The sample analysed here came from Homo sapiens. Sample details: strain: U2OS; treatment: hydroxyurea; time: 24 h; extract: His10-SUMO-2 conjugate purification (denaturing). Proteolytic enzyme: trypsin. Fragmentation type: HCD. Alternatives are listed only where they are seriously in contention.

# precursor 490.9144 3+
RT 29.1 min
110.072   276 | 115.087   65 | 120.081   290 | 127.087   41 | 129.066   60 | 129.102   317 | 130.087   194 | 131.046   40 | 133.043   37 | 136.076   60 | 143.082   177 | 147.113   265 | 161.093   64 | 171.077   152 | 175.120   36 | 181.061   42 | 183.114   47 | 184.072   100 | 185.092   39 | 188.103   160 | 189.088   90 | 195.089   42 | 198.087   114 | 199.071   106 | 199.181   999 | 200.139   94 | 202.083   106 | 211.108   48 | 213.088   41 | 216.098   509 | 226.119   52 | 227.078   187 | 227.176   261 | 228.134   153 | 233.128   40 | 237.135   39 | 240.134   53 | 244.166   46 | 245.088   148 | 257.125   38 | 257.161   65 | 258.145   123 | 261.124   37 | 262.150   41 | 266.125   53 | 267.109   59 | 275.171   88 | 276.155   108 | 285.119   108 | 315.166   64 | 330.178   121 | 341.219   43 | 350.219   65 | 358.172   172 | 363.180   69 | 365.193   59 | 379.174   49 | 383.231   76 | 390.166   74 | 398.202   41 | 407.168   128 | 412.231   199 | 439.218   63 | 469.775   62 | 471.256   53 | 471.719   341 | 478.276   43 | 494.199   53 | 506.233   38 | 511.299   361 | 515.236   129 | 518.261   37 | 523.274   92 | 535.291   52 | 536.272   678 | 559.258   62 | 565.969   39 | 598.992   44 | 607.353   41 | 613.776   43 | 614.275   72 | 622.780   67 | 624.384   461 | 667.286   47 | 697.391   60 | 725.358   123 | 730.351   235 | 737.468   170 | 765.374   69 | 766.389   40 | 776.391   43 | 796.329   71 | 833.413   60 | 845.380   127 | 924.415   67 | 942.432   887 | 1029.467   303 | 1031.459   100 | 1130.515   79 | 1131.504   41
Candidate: ILNTSPDGHPYEK
Estimated confidence: 0.99
Mods: none; Chemical formula: C65H99N17O22; Calculated monoisotopic mass: 1469.7151 Da; Intensity explained: 59%; From protein: Zinc finger protein 239 (ZNF239, Q16600); Order taken from the database: G8-H9
Annotated peaks:
- Imm-H, 110.072
- y1-H2O, 129.102
- y1-NH3, 130.087
- Imm-Y, 136.076
- y1, 147.113
- int. TS-CO, 161.093
- int. TS-H2O, 171.077
- int. SP, 185.092
- int. NT-CO, 188.103
- int. TS, 189.088
- int. GH, 195.089
- int. NT-H2O, 198.087
- a2, 199.181
- int. LN-CO, 200.139
- y3-H2O++, 211.108
- int. PD, 213.088
- int. NT, 216.098
- b2, 227.176
- int. LN, 228.134
- int. PY-CO, 233.128
- y2-H2O, 258.145
- int. PY, 261.124
- y2, 276.155
- b3, 341.219
- int. PYE, 390.166
- int. PDGH, 407.168
- y3, 439.218
- y8++, 471.719
- y9-H2O++, 506.233
- y9++, 515.236
- y4-H2O, 518.261
- y4, 536.272
- y11-H2O++, 613.776
- y11++, 622.780
- int. PDGHPY, 667.286
- y6, 730.351
- y7, 845.380
- y8-H2O, 924.415
- y8, 942.432
- y9, 1029.467
- y10, 1130.515